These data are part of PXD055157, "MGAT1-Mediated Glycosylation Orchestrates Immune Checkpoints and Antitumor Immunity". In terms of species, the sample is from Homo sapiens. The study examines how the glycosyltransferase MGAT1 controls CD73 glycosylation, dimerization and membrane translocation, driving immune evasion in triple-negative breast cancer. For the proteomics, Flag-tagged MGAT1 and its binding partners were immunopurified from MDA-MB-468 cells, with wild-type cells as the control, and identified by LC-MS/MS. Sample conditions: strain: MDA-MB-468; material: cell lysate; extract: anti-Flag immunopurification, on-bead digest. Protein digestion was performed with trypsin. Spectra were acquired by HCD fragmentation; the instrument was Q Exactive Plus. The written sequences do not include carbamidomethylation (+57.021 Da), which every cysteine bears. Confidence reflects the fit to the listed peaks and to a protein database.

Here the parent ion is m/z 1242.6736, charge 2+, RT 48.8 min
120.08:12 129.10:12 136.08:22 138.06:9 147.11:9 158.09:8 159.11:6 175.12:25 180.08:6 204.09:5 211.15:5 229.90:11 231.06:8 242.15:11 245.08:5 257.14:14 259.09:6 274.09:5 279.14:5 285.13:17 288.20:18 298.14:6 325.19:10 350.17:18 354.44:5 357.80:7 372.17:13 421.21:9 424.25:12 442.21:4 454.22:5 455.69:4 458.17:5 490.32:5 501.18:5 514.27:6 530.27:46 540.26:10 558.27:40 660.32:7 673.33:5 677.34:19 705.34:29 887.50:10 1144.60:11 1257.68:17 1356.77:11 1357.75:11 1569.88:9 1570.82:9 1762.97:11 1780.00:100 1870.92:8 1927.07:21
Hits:
- SVYAHFPINVVIQENGSLVEIR (prob. 0.99)
Formula: C113H178N30O33 | Precursor mass error: +6.2 ppm | Explained intensity: 73% | Bond coverage: 9 of 21 | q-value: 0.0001 | Source protein: Large ribosomal subunit protein uL6 (RPL9, P32969) | Order not fixed by the main ion series: S1-Y3, P7-V11, Q13-E14, N15-E20
Peak identities: {"175.12": "y1 +R", "288.20": "y2 +I", "887.50": "y8", "1144.60": "y10 +QE", "1257.68": "y11 +I", "1780.00": "y16", "1927.07": "y17 +F", "350.17": "b3 +SVY", "421.21": "b4 +A", "558.27": "b5 +H", "705.34": "b6 +F", "158.09": "y1-NH3", "1762.97": "y16-NH3", "540.26": "b5-H2O", "159.11": "a2", "530.27": "a5", "677.34": "a6", "211.15": "int PI", "242.15": "int IQ", "257.14": "int HF-CO", "285.13": "int HF", "325.19": "int PIN", "372.17": "int YAH", "424.25": "int PINV", "120.08": "imm. F", "136.08": "imm. Y"}